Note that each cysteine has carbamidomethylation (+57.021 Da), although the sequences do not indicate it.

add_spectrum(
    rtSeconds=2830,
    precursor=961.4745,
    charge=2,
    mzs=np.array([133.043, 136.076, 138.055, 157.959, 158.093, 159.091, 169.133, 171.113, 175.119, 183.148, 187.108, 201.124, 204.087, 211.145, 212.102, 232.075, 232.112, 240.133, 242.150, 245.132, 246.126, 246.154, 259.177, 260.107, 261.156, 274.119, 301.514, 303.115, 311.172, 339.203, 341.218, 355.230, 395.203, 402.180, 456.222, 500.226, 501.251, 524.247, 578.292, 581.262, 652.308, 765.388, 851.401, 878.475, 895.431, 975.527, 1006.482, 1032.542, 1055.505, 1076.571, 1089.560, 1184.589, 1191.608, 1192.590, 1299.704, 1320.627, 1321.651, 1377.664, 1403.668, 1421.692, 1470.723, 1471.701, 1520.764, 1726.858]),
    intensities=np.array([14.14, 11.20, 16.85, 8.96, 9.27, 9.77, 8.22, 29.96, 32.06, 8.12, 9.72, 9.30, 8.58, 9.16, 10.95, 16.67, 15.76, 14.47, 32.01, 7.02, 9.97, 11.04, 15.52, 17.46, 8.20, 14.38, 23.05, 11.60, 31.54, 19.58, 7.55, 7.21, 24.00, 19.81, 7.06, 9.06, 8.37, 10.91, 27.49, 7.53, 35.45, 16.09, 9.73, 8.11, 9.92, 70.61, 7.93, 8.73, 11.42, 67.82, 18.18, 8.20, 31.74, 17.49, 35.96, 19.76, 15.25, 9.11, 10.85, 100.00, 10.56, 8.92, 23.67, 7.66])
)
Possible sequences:
1. VAACVTEDTPLLGAEGYR - 99%
Chemical formula: C82H132N22O29S
Error: +4.8 ppm
Explained intensity: 57%
Bonds covered: 13 of 17
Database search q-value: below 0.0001
Organism: Streptomyces peucetius
Order not shown by the fragments: V1-A2, T6-E7, G13-A14, G16-Y17
Interpreted peaks: 133.043: imm C(cam), 136.076: imm Y, 158.093: y1-NH3, 171.113: b2, 175.119: y1, 183.148: internal PL-CO, 201.124: internal VT, 211.145: internal PL, 232.075: internal AC, 232.112: internal CV-CO, 242.150: b3, 260.107: internal CV, 303.115: internal AAC, 395.203: y3, 402.180: b4, 501.251: b5, 524.247: y4, 652.308: y6, 765.388: y7, 878.475: y8, 975.527: y9, 1076.571: y10, 1191.608: y11, 1403.668: y13-H2O, 1421.692: y13, 1520.764: y14

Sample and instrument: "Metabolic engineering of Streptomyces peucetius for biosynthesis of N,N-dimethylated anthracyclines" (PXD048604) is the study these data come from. The analysed material came from Streptomyces peucetius subsp. caesius. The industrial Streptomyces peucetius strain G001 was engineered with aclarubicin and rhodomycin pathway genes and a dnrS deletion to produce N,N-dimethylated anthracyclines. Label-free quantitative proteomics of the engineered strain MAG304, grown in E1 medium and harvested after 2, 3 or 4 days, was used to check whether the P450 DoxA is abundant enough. Cleaved with trypsin. These are HCD spectra acquired on Q Exactive HF.